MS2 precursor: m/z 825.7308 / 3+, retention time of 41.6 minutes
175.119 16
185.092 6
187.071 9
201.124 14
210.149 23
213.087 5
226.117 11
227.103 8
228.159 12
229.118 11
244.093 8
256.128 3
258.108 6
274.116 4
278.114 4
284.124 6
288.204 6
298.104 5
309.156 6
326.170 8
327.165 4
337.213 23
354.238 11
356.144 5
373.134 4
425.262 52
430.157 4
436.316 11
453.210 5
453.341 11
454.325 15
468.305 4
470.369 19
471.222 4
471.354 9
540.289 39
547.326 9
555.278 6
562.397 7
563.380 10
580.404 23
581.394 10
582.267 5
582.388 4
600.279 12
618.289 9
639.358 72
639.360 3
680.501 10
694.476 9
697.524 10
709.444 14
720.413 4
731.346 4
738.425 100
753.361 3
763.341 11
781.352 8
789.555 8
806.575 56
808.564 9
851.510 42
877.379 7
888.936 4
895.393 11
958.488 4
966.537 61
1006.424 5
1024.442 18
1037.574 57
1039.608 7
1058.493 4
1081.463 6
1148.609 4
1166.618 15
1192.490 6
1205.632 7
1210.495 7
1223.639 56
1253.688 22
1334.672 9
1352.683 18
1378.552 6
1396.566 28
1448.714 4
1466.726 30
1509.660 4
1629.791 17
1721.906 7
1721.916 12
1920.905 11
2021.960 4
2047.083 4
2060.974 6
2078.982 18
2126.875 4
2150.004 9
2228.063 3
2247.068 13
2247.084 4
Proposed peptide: LDPAGTGSFYNEGEADIVVDHIR
How sure: 99%
Modified residues: none; Theoretical neutral mass: 2474.1714 Da; Backbone bonds with an ion: 20 of 22; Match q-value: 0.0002; Measured neutral mass: 2474.171 Da
What each peak is: y1 at 175.119, y2 at 288.204, y3 at 425.262, y4 at 540.289, y5 at 639.358, y6 at 738.425, y7 at 851.510, y8 at 966.537, y9 at 1037.574, y10 at 1166.618, y11 at 1223.639, y12 at 1352.683, y13 at 1466.726, y14 at 1629.791, y15++ at 888.936, y17 at 1920.905, y18 at 2021.960, y19 at 2078.982, y20 at 2150.004, y21 at 2247.068, b2 at 229.118, b3 at 326.170, b6 at 555.278, b15 at 1509.660, y6-H2O at 720.413, y10-H2O at 1148.609, y11-H2O at 1205.632, y12-H2O at 1334.672, y13-H2O at 1448.714, y19-H2O at 2060.974, a2 at 201.124, int(DP-CO) at 185.092, int(EG) at 187.071, int(DP) at 213.087, int(PAG) at 226.117, int(NE) at 244.093, int(GEA) at 258.108, int(YN) at 278.114, int(DPA) at 284.124, int(PAGT) at 327.165, int(GEAD) at 373.134, int(NEGE) at 430.157, int(PAGTGS) at 471.222

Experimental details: Experimental condition: organism: Physcomitrella patens. The protease used was trypsin. Acquisition instrument: Q Exactive.